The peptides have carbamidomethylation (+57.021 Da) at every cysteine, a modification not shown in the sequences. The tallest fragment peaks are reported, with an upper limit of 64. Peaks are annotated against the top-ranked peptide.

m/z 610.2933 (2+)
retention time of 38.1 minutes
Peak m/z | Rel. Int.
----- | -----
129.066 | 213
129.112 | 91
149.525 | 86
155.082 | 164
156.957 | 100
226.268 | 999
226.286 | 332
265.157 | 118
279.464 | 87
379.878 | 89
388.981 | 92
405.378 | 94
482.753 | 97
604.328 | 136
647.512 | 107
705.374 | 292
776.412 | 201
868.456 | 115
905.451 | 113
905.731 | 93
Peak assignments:
604.328,y(6)
705.374,y(7) +T
776.412,y(8) +A
905.451,y(9) +E
129.066,b(2) +GA
Proposed peptide: GAADEATSDALAK (90%)
Formula: C49H82N14O22; Theoretical neutral mass: 1218.5728 Da; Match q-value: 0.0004

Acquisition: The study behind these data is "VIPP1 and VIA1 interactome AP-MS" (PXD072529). Species listed for the study: Synechocystis sp. PCC 6803 and Chlamydomonas reinhardtii. The sample: extract: co-immunoprecipitation eluate, in-gel trypsin digest. Protease: trypsin. These are HCD spectra.